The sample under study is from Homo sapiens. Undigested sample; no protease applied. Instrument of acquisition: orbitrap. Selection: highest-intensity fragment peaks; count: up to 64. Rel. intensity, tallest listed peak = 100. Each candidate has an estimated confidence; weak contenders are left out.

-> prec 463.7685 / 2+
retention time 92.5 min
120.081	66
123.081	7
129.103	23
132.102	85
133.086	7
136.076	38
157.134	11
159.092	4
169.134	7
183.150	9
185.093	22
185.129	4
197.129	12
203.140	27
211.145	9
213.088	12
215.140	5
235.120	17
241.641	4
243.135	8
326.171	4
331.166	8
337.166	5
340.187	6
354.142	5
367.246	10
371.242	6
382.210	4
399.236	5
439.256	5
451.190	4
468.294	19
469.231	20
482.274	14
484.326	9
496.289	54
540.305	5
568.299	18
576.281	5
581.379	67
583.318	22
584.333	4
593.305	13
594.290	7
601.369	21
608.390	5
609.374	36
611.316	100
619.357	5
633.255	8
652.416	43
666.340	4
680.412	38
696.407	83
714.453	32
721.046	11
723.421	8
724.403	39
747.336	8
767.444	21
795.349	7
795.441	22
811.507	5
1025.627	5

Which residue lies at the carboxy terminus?
Leucine or isoleucine, L/I.

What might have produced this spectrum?
DPLREIAL, probability 0.99

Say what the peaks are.
132.102 (y1+); 185.093 (a2+); 185.129 (y2-H2O+); 203.140 (y2+); 213.088 (b2+); 241.641 (b4++); 326.171 (b3+); 367.246 (internal-PLR); 399.236 (internal-LRE); 482.274 (b4+); 496.289 (internal-PLRE); 583.318 (a5+); 593.305 (b5-H2O+); 594.290 (b5-NH3+); 601.369 (y5+); 609.374 (internal-PLREI); 611.316 (b5+); 680.412 (internal-PLREIA); 696.407 (a6+); 714.453 (y6+); 724.403 (b6+); 767.444 (a7+); 795.441 (b7+); 811.507 (y7+)

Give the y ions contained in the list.
y1, y2, y5, y6 and y7.